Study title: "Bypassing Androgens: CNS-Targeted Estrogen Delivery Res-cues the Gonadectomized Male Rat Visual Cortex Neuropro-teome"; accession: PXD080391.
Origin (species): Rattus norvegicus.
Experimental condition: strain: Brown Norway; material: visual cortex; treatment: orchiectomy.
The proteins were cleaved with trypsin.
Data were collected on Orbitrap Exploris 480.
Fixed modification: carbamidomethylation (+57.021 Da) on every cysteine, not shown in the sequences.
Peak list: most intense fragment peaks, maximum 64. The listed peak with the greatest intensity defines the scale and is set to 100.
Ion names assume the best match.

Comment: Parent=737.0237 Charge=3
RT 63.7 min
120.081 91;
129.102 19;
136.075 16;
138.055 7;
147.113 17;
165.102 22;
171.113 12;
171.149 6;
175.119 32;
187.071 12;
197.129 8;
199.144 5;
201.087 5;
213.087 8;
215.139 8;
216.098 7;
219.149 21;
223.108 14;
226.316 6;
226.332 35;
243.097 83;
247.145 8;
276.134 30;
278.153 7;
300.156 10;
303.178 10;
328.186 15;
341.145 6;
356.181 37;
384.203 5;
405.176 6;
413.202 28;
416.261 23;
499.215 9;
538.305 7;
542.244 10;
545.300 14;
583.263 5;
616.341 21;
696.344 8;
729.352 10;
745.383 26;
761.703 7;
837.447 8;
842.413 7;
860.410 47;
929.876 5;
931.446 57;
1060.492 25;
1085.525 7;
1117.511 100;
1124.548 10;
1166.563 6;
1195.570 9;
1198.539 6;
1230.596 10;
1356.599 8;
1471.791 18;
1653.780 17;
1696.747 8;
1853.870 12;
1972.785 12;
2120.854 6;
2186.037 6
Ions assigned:
- 147.113: y1 +K
- 278.153: y2 +M
- 538.305: y4 +FL
- 1195.570: y10
- 247.145: b2 +FV
- 384.203: b3 +H
- 129.102: y1-H2O
- 219.149: a2
- 120.081: Imm-F
Call: FVHEKEIMAEDDQVFLMK (confidence 0.90)
Modifications: none | Chemical formula: C99H153N23O30S2 | Calculated monoisotopic mass: 2208.0595 Da | Intensity explained: 16% | Bond coverage: 6 of 17 | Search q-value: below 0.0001 | Protein: Cytoplasmic dynein 1 light intermediate chain 1 (Dync1li1, Q9QXU8) | Residues: 361-378 | Organism: Rattus norvegicus | Neutral mass: 2208.049 Da